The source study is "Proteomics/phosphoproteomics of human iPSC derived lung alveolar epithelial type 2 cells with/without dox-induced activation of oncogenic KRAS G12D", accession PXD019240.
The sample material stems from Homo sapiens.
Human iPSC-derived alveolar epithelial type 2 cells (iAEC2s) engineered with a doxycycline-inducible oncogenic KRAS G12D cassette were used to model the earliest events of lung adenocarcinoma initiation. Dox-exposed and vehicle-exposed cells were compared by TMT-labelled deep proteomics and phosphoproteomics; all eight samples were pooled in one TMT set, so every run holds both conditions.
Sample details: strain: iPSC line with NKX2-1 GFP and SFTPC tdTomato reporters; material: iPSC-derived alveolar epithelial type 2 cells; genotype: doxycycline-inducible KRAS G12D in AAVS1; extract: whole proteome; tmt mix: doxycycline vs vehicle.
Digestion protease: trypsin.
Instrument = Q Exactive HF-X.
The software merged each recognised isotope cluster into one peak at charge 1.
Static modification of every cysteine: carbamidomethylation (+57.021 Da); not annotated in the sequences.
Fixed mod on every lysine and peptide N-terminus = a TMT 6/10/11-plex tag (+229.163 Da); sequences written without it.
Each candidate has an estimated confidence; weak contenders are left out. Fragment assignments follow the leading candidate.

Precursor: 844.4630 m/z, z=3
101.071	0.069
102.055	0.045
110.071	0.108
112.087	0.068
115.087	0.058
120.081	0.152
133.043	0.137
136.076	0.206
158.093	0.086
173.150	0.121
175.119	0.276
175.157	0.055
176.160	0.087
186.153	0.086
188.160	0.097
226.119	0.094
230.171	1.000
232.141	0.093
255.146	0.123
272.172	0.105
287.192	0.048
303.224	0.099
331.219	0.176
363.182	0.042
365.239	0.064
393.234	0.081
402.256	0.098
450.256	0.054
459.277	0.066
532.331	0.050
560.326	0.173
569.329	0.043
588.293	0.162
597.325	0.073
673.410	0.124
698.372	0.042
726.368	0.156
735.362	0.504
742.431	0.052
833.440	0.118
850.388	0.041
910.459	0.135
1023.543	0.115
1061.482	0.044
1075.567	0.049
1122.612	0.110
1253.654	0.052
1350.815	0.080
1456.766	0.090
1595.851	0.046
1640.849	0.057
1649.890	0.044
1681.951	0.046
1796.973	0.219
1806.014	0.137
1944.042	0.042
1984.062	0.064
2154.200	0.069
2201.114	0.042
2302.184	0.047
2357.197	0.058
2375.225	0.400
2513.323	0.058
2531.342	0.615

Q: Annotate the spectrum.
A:
175.119: y1
272.172: y2
1350.815: y9
1806.014: y13
393.234: b1
450.256: b2
597.325: b3
726.368: b4
1595.851: b10
1984.062: b13
158.093: y1-NH3
255.146: y2-NH3
365.239: a1
569.329: a3
698.372: a4
101.071: imm Q
102.055: imm E
112.087: imm R-NH3
120.081: imm F
136.076: imm Y
230.171: tag ion

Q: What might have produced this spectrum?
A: YGFEPTQEGKLFQLYPR
Posterior probability: 0.99
Alternatives: none in contention

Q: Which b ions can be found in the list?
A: b1, b2, b3, b4, b10 and b13.

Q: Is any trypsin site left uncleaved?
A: n = 1; after K10.